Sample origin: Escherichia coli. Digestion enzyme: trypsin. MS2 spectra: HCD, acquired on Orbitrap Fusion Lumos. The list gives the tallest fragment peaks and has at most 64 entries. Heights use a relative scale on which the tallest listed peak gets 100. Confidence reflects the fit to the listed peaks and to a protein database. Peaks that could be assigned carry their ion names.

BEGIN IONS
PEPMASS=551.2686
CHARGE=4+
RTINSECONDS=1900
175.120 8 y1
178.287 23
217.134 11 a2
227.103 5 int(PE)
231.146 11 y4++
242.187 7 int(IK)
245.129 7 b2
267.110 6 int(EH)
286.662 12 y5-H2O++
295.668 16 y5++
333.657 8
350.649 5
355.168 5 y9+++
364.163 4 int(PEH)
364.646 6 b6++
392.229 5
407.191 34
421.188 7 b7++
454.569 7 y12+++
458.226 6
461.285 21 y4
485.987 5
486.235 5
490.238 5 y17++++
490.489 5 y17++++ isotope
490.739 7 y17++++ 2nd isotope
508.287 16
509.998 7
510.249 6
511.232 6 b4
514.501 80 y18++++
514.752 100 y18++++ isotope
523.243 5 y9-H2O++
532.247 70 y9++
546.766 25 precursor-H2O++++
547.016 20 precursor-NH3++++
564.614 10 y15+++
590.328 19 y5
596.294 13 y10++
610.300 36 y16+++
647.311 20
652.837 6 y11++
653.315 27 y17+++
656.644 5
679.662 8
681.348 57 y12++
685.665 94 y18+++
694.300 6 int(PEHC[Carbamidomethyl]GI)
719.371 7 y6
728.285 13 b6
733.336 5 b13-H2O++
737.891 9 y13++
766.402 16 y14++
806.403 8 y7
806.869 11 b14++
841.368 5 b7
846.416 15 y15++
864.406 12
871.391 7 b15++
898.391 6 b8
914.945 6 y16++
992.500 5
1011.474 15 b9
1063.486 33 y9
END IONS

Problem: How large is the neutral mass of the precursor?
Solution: That works out to 2201.045 Da: (m/z − 1.00728) × 4.

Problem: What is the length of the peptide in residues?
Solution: The peptide is 19 residues long.

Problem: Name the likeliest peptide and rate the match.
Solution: FPEHC[Carbamidomethyl]GIGIKPC[Carbamidomethyl]SEEGTKR
Certainty: confident